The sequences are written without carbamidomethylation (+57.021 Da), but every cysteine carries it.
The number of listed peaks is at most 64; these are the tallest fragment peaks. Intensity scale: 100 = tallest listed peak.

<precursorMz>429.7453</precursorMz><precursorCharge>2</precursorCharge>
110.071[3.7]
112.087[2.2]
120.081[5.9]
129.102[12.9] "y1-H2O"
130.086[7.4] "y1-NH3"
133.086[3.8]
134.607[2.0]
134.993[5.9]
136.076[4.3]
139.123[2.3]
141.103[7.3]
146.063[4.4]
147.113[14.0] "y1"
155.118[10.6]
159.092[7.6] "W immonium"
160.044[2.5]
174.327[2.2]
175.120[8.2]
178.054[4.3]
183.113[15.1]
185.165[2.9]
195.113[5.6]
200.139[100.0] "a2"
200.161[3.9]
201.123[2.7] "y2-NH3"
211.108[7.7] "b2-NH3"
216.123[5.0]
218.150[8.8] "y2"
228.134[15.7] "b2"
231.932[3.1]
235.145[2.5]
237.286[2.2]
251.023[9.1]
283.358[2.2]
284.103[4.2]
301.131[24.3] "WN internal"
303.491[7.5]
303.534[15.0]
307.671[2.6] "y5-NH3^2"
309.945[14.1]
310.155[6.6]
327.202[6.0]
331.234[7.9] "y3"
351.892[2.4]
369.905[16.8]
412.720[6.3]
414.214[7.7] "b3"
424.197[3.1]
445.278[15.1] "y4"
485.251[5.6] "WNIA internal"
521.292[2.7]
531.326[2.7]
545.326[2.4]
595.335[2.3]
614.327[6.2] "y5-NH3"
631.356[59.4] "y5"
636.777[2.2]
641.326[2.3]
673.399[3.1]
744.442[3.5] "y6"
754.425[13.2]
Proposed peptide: NIWNIAK
Confidence: firm, 99%
Elemental formula: C40H63N11O10; Calculated mass: 857.4759 Da; Share of listed intensity explained: 57%; Bonds covered: 6 of 6; Precursor neutral mass: 857.476 Da

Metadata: Sample origin: Cohnella sp. A xanthan-degrading Cohnella sp. isolate from spoiled food thickener was grown on LB, glucose mineral medium or xanthan mineral medium. Culture supernatant secretomes (three biological replicates per medium) were compared by label-free proteomics to find xanthan-induced enzymes, leading to the xanthanase CspXan9 and its novel CBM66 xanthan-binding module. Proteolysis was carried out with trypsin. Spectra from Q Exactive HF, fragmentation method HCD.